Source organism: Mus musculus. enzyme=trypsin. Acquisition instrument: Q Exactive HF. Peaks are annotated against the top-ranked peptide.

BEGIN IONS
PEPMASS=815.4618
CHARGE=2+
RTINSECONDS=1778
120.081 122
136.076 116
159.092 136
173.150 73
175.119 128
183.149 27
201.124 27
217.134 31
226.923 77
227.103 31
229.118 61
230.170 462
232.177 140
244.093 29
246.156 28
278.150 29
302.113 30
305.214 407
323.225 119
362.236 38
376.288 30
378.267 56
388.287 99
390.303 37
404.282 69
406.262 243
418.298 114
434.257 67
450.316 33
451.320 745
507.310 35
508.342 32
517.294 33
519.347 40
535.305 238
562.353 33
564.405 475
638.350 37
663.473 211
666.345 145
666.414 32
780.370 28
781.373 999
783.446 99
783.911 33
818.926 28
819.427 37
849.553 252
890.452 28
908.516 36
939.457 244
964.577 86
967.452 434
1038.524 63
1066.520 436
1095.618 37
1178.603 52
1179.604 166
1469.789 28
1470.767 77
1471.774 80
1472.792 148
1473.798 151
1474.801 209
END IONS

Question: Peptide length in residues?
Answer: 8 residues.

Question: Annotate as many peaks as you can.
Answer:
- 781.37: b4
- 451.32: y1
- 564.41: y2
- 1066.52: b6
- 967.45: b5
- 305.21: tag ion
- 849.55: y4
- 939.46: a5
- 406.26: b1
- 535.31: b2
- 663.47: y3
- 1179.60: b7
- 666.35: b3
- 159.09: immonium W
- 964.58: y5
- 1038.52: a6
- 378.27: a1
- 1095.62: y6
- 638.35: a3
- 507.31: a2
- 517.29: b2-H2O
- 302.11: DW internal

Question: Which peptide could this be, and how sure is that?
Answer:
#1 [+304.2071]-TEMDWVLK[+304.2071] - 0.99

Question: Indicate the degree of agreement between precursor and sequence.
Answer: The calculated m/z equals 815.4619; accordingly, the error equals -0.2 ppm.

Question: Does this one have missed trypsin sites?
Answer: No site was missed.

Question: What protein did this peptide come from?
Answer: Heterogeneous nuclear ribonucleoprotein F (Hnrnpf, Q9Z2X1), residues 91 to 98.